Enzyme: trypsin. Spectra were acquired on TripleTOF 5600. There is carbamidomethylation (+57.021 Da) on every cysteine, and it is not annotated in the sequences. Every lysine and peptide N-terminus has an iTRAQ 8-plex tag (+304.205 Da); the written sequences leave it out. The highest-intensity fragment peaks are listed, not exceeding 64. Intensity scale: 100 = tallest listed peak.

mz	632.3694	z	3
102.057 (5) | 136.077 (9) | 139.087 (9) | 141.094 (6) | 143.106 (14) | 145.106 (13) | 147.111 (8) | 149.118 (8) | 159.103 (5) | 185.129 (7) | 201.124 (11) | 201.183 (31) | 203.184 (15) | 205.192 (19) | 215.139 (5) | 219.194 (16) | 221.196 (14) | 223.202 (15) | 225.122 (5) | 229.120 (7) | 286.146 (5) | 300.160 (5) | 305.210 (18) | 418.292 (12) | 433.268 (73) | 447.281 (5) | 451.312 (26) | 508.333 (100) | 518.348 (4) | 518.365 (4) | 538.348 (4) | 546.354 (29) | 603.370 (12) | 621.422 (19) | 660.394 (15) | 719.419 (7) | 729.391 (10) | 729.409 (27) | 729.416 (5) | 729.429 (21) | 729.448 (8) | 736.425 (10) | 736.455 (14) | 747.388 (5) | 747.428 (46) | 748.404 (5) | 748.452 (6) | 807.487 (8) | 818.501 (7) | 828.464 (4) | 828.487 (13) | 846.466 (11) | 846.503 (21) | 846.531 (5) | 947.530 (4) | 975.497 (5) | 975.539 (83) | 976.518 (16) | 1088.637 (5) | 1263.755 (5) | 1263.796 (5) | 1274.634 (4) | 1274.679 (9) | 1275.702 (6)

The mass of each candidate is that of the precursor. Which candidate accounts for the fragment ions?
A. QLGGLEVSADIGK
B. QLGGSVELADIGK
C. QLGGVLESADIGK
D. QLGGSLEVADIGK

B, peptide QLGGSVELADIGK. Compare the matched b and y ions: 11 for A, 14 for B, 11 for C and 12 for D.

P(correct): 0.99
Fragment assignments: internal-LA (185.129), whole tag (305.210), b1 (433.268), y1 (451.312), y2 (508.333), a2 (518.365), b2 (546.354), b3 (603.370), y3 (621.422), b4 (660.394), y4-NH3 (719.419), b5-H2O (729.416), y4 (736.455), b5 (747.428), y5 (807.487), a6 (818.501), b6-H2O (828.487), b6 (846.503), b7 (975.539), b8 (1088.637), b10 (1274.679), y10-NH3 (1275.702)